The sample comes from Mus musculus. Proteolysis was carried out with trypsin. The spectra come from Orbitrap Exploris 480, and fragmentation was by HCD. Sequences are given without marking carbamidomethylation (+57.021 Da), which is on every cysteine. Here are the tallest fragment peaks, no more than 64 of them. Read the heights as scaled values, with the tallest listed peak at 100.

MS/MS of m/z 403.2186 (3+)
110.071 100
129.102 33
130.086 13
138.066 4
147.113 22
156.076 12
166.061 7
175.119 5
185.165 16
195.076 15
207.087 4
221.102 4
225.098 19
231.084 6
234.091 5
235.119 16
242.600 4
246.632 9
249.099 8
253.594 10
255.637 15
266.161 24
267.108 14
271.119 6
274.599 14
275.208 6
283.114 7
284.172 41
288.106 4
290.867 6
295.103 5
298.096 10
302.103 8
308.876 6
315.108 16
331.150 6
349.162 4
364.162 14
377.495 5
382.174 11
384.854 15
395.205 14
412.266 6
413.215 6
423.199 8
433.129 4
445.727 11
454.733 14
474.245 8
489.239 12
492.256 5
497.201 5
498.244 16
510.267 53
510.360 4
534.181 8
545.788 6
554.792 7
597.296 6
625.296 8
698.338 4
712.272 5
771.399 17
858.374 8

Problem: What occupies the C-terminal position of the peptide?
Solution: K (lysine).

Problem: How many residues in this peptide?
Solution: Residue count: 10.

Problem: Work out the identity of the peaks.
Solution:
110.071 immonium H
129.102 y1-H2O
130.086 y1-NH3
147.113 y1
185.165 a2
275.208 y2
395.205 internal EHK
412.266 y3
445.727 y7-H2O^2
454.733 y7^2
489.239 y8-H2O^2
497.201 internal HTEE
498.244 y8^2
545.788 y9-H2O^2
554.792 y9^2
771.399 y6

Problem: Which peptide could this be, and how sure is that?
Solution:
1. VLSHTEEHKK	very high